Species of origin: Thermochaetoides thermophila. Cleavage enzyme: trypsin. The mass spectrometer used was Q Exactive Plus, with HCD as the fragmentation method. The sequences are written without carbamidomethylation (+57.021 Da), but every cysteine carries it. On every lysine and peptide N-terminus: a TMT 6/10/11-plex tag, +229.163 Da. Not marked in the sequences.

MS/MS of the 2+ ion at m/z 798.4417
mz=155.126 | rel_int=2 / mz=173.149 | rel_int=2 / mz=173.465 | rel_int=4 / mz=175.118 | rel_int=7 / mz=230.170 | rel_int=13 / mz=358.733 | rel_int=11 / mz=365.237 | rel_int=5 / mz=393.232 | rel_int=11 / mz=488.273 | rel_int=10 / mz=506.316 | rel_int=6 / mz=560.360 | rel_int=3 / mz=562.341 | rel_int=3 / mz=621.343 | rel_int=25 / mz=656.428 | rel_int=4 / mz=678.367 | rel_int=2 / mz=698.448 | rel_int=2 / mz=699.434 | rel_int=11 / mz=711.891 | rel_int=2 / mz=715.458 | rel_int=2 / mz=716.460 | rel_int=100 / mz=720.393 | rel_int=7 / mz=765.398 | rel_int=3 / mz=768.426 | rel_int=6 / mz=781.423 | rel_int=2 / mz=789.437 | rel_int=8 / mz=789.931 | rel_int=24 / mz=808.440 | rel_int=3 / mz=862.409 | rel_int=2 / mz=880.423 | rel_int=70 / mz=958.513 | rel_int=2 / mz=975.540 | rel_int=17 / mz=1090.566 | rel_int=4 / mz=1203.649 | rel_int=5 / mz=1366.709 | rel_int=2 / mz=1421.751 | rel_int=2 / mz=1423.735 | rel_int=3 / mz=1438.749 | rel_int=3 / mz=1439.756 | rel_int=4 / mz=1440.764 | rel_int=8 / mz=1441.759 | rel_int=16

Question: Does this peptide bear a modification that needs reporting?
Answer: No, none to report.

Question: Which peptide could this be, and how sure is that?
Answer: YLDGSDPSKR
Assignment confidence: high

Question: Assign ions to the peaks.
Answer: y1 (175.118) | intact tag (230.170) | a1 (365.237) | b1 (393.232) | y7²⁺ (488.273) | b2 (506.316) | b3 (621.343) | b4 (678.367) | y4-H2O (698.448) | y4-NH3 (699.434) | y4 (716.460) | b5 (765.398) | prec-H2O²⁺ (789.437) | prec-NH3²⁺ (789.931) | b6-H2O (862.409) | b6 (880.423) | y7-NH3 (958.513) | y7 (975.540) | y8 (1090.566) | y9 (1203.649)

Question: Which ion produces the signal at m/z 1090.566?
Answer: The peak at m/z 1090.566 comes from y8, that is, the last 8 residues (DGSDPSKR), charge 1+.

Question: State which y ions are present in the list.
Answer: y1, y4, y7, y8 and y9.

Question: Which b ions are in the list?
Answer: b1, b2, b3, b4, b5 and b6.